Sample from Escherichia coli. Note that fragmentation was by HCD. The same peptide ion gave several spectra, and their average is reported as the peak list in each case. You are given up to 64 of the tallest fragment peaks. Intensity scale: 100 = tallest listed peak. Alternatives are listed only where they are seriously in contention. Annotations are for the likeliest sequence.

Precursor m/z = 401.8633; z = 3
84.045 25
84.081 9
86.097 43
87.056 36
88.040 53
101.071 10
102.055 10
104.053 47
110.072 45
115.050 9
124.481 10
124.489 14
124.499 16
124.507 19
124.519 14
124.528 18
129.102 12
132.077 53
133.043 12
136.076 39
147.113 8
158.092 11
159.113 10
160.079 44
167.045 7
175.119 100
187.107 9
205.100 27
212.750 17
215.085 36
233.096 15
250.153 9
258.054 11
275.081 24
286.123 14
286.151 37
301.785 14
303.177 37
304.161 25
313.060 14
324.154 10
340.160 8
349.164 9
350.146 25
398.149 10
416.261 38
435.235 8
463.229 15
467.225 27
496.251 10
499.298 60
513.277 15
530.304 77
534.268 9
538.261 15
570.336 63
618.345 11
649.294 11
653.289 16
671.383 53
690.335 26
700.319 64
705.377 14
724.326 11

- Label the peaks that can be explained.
  175.119 -> y1 +R; 304.161 -> y2 +E; 467.225 -> y3 +Y; 538.261 -> y4 +A; 653.289 -> y5 +D; 724.326 -> y6 +A; 158.092 -> y1-NH3; 286.151 -> y2-H2O; 349.164 -> b3-H2O; 350.146 -> b3-NH3; 463.229 -> b4-NH3; 534.268 -> b5-NH3; 649.294 -> b6-NH3; 101.071 -> a1; 84.045 -> imm. E-H2O; 86.097 -> imm. L/I; 88.040 -> imm. D; 102.055 -> imm. E; 110.072 -> imm. H; 136.076 -> imm. Y

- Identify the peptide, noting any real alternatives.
  QTHLADAYER (99%)

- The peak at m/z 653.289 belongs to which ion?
  It is y5 at m/z 653.289: the last 5 residues (DAYER), charge 1+.

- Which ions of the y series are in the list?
  y1, y2, y3, y4, y5 and y6.